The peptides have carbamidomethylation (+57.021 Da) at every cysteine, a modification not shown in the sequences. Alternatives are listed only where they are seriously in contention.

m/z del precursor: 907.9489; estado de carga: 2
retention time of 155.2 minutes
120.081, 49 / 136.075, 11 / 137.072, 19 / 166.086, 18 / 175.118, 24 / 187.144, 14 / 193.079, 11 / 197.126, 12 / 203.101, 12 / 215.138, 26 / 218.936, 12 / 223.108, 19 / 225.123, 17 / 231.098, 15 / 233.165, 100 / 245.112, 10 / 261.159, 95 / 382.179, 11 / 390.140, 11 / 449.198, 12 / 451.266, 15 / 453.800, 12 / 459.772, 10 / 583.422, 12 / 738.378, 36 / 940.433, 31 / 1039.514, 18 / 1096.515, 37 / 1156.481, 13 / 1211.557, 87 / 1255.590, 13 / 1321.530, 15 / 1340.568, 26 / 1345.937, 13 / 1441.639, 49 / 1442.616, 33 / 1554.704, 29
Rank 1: FIITEN[Deamidated]GVSDATDYIR
Estimated confidence: almost certain
Modifications: deamidation on N6 | Elemental formula: C80H123N19O29 | Calculated monoisotopic mass: 1813.8734 Da | Matched intensity: 67% | Backbone bonds with an ion: 9 of 15 | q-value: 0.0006 | Observed mass: 1813.883 Da | Residues whose order the peaks leave open: F1-I2, T4-E5, S9-D10, A11-D13, Y14-I15
Marked peaks: {"120.08": "F immonium", "136.08": "Y immonium", "175.12": "y_1", "187.14": "int IT-CO", "197.13": "int IT-H2O", "203.10": "int TE-CO", "215.14": "int IT", "231.10": "int TE", "233.17": "a_2", "261.16": "b_2", "451.27": "y_3", "738.38": "y_6", "940.43": "y_8", "1039.51": "y_9", "1096.52": "y_10", "1211.56": "y_11", "1441.64": "y_13"}

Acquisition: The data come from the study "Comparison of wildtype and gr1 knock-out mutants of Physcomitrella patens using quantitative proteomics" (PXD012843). The biological source of the sample is Physcomitrium patens. Conditions of this sample: material: protonema; treatment: high light; time: 1 h; mixed genotypes: wild type background (plastid roGFP2 sensor line) and gr1 knockout. For digestion, trypsin was used. Measured on Q Exactive (HCD).